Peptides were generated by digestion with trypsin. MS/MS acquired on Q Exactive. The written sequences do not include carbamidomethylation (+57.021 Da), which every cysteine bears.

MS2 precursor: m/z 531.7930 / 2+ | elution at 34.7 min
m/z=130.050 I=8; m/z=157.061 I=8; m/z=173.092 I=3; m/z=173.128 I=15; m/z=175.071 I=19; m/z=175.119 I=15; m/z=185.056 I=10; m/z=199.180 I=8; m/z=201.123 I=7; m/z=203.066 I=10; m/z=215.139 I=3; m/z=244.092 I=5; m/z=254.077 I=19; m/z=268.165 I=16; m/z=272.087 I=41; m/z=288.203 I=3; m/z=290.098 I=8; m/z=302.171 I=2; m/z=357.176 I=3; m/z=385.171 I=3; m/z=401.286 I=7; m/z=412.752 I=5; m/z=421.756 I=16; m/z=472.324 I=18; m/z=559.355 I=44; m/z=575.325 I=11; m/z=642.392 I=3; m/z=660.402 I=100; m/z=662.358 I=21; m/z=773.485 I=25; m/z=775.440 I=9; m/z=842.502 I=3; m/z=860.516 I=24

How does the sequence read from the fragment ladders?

Neutral precursor mass: 1061.571 Da, from m/z 531.7930 at charge 2+.

y ladder from the C-terminus, baseline water + proton = 19.018:
y1 175.119: +156.101 = R
y2 288.203: +113.084 = L/I
y3 401.286: +113.083 = L/I
y4 472.324: +71.038 = A
y5 559.355: +87.031 = S
y6 660.402: +101.047 = T
y7 773.485: +113.083 = L/I
y8 860.516: +87.031 = S
Last y ion to MH+: 202.06 = a gap that could be A + M, or D + S

b series, N-terminal end first, starting from the mass of a proton (1.007):
b2 203.066: +202.059 = a gap that could be A + M, or D + S
b3 290.098: +87.032 = S

Result: [202.059 Da]SLTSALLR, incomplete where a mass is shown. L stands for leucine or isoleucine, which have the same mass.

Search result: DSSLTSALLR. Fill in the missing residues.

The gap of 202.059 is DS, calculated 202.059.
The peptide's calculated mass is 1061.572 Da.

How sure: 0.99
Peak identities:
- y1, 175.119
- y2, 288.203
- y3, 401.286
- y4, 472.324
- y5, 559.355
- y6, 660.402
- y7, 773.485
- y8, 860.516
- b2, 203.066
- b3, 290.098
- y6-H2O, 642.392
- y8-H2O, 842.502
- y8-H2O++, 421.756
- b2-H2O, 185.056
- b3-H2O, 272.087
- b4-H2O, 385.171
- a2, 175.071
- int(SL-CO), 173.128
- int(SL), 201.123
- int(LT), 215.139
- int(SLT), 302.171